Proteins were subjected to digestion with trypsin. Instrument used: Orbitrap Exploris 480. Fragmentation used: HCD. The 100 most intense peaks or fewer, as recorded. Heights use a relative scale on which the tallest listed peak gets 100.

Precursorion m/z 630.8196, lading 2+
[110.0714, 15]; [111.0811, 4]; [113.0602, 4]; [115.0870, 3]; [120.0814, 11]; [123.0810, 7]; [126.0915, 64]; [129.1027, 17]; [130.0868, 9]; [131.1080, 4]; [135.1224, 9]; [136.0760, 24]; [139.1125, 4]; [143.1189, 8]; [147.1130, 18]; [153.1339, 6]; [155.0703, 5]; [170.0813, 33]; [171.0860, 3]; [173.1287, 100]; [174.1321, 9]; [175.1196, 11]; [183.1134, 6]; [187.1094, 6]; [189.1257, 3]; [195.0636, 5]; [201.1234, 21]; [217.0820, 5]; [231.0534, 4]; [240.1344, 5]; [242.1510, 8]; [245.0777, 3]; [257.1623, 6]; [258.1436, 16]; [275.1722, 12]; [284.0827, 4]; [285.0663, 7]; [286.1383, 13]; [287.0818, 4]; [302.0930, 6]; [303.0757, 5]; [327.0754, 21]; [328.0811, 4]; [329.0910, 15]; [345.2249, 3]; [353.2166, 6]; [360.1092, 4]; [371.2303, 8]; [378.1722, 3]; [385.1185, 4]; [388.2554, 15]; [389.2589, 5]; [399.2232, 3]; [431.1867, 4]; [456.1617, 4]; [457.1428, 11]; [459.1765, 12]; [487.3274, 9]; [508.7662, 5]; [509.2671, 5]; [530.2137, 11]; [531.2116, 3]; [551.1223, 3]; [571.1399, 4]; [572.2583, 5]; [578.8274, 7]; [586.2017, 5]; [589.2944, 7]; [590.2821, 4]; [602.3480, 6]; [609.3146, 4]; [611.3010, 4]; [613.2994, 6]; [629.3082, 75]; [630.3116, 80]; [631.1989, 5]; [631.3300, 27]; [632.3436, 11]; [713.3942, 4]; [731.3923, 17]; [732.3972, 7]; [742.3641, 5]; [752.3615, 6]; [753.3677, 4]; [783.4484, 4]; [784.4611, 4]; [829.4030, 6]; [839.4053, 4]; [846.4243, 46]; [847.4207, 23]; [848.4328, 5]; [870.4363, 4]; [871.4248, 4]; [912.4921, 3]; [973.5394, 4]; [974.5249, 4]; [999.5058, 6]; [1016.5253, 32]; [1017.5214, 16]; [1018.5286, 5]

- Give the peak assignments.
  129.1027 y1-18, 130.0868 y1-17, 147.1130 y1, 173.1287 a2, 174.1321 a2 13C, 183.1134 b2-18, 201.1234 b2, 257.1623 y2-18, 258.1436 y2-17, 275.1722 y2, 371.2303 y3-17, 388.2554 y3, 389.2589 y3 13C, 487.3274 y4, 572.2583 internal LK[+86.0004]DE, 602.3480 y5, 713.3942 y6-18, 731.3923 y6, 732.3972 y6 13C, 829.4030 y7-17, 846.4243 y7, 847.4207 y7 13C

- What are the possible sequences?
  SLK[+86.0004]DEDVLQK (0.99)

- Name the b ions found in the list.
  b2.

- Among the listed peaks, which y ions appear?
  y1, y2, y3, y4, y5, y6 and y7.

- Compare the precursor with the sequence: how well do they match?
  The m/z should be 630.8195 in theory, so the error is +0.1 ppm.

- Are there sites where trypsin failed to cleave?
  None present.